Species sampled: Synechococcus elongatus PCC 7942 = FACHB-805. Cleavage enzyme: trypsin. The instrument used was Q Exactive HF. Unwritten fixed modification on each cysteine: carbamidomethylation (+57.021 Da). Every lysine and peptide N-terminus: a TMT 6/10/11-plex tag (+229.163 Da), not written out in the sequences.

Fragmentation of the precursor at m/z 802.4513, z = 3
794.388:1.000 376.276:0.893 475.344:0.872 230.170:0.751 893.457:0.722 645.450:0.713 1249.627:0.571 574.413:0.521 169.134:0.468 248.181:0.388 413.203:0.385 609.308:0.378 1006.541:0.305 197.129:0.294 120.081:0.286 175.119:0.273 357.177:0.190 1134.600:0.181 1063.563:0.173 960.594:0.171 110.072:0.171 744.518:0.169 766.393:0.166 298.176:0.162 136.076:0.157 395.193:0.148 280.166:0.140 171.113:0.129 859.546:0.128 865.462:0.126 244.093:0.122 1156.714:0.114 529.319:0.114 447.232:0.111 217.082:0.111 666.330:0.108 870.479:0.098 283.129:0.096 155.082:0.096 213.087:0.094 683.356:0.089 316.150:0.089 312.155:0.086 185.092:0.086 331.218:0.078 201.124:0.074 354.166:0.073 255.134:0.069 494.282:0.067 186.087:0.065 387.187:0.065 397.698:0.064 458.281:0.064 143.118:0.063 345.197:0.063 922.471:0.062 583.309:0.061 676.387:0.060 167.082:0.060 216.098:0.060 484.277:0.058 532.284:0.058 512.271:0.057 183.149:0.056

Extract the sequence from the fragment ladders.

The precursor ion (m/z 802.4513, charge 3+) has a neutral mass of 2404.332 Da.

y ladder, starting at 19.018 for water plus a proton, read from the C-terminus:
y1 376.276: +357.258 = K(+229.16)
y2 475.344: +99.068 = V
y3 574.413: +99.069 = V
y4 645.450: +71.037 = A
y5 744.518: +99.068 = V
y6 859.546: +115.028 = D
y7 960.594: +101.048 = T
y9 1156.714: +196.120 = tentatively P + V, order unknown
How far from the last y ion to MH+? 1248.63 = a stretch that the mass alone does not identify

Series: b; read from: N-terminus; start: a proton (1.007):
b1 331.218: +330.211 = T with the terminal +229.16
b2 494.282: +163.064 = Y
b3 609.308: +115.026 = D
b4 666.330: +57.022 = G
b5 794.388: +128.058 = Q
b6 893.457: +99.069 = V
b7 1006.541: +113.084 = L/I
b8 1063.563: +57.022 = G
b9 1134.600: +71.037 = A
b10 1249.627: +115.027 = D

That gives TYDGQVLGAD<gap 196.120>TDVAVVK; these steps do not settle the rest. L is written for L/I.

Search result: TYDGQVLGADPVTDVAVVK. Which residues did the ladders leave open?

PV weighs 196.121, for the gap of 196.120.
Total: 2404.326 Da calculated, 2404.332 Da from the precursor.

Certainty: near certain, 99%
Peaks accounted for: y1 at 376.276, y2 at 475.344, y3 at 574.413, y4 at 645.450, y5 at 744.518, y6 at 859.546, y7 at 960.594, y9 at 1156.714, b1 at 331.218, b2 at 494.282, b3 at 609.308, b4 at 666.330, b5 at 794.388, b6 at 893.457, b7 at 1006.541, b8 at 1063.563, b9 at 1134.600, b10 at 1249.627, a5 at 766.393, a6 at 865.462, LG-CO internal at 143.118, PV-CO internal at 169.134, LG internal at 171.113, DP-CO internal at 185.092, GQ internal at 186.087, PV internal at 197.129, VT internal at 201.124, DP internal at 213.087, TD internal at 217.082, GAD internal at 244.093, PVT-H2O internal at 280.166, PVT internal at 298.176, DPV internal at 312.155, VTD internal at 316.150, LGAD internal at 357.177, TDVA internal at 387.187, DPVT internal at 413.203, PVTDV internal at 512.271, PVTDVA internal at 583.309, Imm-Y at 136.076, whole tag at 230.170